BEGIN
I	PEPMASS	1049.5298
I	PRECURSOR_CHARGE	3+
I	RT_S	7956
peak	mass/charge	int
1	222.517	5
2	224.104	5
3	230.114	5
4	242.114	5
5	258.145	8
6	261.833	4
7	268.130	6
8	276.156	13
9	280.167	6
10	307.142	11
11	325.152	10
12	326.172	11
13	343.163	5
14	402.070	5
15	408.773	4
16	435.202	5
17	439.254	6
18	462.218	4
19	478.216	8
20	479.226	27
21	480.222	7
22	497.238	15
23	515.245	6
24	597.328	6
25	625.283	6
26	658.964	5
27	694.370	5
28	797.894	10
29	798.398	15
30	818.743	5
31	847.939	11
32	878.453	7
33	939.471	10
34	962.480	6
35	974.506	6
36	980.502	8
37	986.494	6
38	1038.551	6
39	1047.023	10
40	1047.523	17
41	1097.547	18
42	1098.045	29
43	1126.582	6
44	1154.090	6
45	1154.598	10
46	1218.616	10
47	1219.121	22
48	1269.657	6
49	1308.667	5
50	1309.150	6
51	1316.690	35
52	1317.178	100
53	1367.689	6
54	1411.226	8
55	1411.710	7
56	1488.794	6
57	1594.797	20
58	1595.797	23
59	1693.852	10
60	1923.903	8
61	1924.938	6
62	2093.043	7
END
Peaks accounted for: y2 +EK = 276.156; y4 +SD = 478.216; y5 +F = 625.283; y9 = 1126.582; y14 = 1594.797; y14 2+ = 797.894; y15 +V = 1693.852; y19 = 2093.043; y19 2+ = 1047.023; y20 2+ +T = 1097.547; y21 2+ +I = 1154.090; y22 2+ +E = 1218.616; y24 2+ +PV = 1316.690; b3 +TAG = 230.114; b6 +PST = 515.245; y2-H2O = 258.145; b6-H2O = 497.238; internal GPS-H2O = 224.104; internal GPS = 242.114; internal PVE = 326.172; internal IND = 343.163; internal PVEI = 439.254; internal PVEITG = 597.328; y14 2+ M+1 = 798.398; y19 2+ M+1 = 1047.523; y20 2+ M+1 = 1098.045; y21 2+ M+1 = 1154.598; y22 2+ M+1 = 1219.121; y14 M+1 = 1595.797
Top candidate: TAGPSTPVEITGINDVPQAGDRFVVFSDEK [0.90]
Molecular formula: C138H216N36O48
Monoisotopic mass: 3145.5568 Da
Backbone bonds with an ion: 12 of 29
Organism: Staphylococcus aureus
Neutral mass: 3145.568 Da
Order taken from the database: T1-G3, P4-T6, P7-V8, G12-D15, P17-D21, R22-V25, S27-D28, E29-K30

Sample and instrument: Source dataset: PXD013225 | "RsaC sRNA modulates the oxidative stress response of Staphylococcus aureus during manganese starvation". Derived from Staphylococcus aureus. Sample details: material: cytoplasmic proteins; method: label-free nanoLC-MS/MS. Proteolysis: trypsin.